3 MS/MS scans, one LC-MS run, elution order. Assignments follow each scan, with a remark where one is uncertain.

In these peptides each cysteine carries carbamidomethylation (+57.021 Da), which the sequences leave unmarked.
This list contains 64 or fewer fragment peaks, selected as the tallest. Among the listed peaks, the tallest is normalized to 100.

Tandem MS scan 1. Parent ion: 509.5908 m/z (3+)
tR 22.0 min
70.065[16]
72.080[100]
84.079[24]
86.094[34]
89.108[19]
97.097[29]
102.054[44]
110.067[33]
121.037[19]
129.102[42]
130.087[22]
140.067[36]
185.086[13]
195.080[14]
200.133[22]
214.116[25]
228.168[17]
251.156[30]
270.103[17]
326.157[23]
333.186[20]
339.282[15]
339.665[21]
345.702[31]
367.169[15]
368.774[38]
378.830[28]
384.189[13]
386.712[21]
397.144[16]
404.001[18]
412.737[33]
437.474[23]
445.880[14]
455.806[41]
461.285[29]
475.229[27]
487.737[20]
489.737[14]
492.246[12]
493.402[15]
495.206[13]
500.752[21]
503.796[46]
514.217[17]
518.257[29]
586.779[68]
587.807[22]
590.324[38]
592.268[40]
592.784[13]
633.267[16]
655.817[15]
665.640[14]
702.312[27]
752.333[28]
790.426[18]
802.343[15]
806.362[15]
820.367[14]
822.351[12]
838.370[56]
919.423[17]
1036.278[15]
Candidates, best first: unknown

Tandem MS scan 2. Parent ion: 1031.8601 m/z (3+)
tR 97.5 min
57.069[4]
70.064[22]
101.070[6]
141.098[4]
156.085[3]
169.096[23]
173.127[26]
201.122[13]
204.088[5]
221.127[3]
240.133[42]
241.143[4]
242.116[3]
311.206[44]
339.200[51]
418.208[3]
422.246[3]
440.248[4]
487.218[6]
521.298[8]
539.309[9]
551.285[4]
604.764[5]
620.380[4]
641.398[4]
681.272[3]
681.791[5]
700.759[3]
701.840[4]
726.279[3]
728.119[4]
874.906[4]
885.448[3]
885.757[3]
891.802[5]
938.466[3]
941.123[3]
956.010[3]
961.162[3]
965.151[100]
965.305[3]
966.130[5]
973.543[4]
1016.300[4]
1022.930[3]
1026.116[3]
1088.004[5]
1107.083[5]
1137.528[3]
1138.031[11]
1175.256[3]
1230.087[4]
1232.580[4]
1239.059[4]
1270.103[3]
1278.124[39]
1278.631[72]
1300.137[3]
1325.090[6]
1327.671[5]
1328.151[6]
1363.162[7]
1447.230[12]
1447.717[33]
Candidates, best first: none found

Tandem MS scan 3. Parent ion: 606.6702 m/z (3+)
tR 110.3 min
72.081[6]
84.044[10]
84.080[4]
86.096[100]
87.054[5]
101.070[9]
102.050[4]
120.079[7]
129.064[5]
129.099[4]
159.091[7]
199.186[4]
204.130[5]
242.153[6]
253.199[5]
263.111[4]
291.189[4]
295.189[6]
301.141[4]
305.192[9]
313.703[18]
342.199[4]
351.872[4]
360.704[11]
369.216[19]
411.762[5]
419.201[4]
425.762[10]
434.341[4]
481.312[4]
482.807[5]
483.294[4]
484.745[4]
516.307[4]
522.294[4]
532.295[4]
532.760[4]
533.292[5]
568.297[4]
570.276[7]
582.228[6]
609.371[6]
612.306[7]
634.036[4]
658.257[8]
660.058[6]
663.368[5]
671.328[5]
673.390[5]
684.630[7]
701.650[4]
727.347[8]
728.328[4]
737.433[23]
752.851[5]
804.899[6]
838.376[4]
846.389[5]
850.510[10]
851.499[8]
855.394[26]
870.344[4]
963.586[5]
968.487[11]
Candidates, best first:
1. (+43.01)-IPKVQQLLQDFFNGK (0.75)
2. IPK(+43.01)VQQLLQDFFNGK (0.05)
3. anything else (0.20)
Too few site-determining ions to place the modification firmly.
Peak assignments for the leading candidate:
72.081 → imm. V
84.044 → imm. Q-NH3
84.080 → imm. K-NH3
86.096 → imm. L/I
87.054 → imm. N
101.070 → imm. Q
120.079 → imm. F
204.130 → y2
305.192 → b5 2+
360.704 → b6-NH3 2+
369.216 → b6 2+
419.201 → y7-H2O 2+
425.762 → b7 2+
481.312 → b4
483.294 → internal QQLL
484.745 → y8 2+
609.371 → b5
612.306 → y5
727.347 → y6
737.433 → b6
838.376 → y7-NH3
850.510 → b7
855.394 → y7
963.586 → b8
968.487 → y8

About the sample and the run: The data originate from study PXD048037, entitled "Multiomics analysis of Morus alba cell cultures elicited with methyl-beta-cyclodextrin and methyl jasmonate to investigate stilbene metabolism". Sample origin: Morus alba. Morus alba cell suspension cultures were elicited with methyl-beta-cyclodextrin plus methyl jasmonate to study stilbene biosynthesis. Elicited and control cultures were sampled over a time course, and label-free proteomics was run at 24, 48 and 72 hours alongside RNA-seq used to reannotate the genome. The sample: material: suspension culture cells; extract: total protein, phenol extraction, tryptic digest. Proteins were proteolysed with trypsin. Run on 6550 iFunnel Q-TOF LC/MS, fragmented with CID.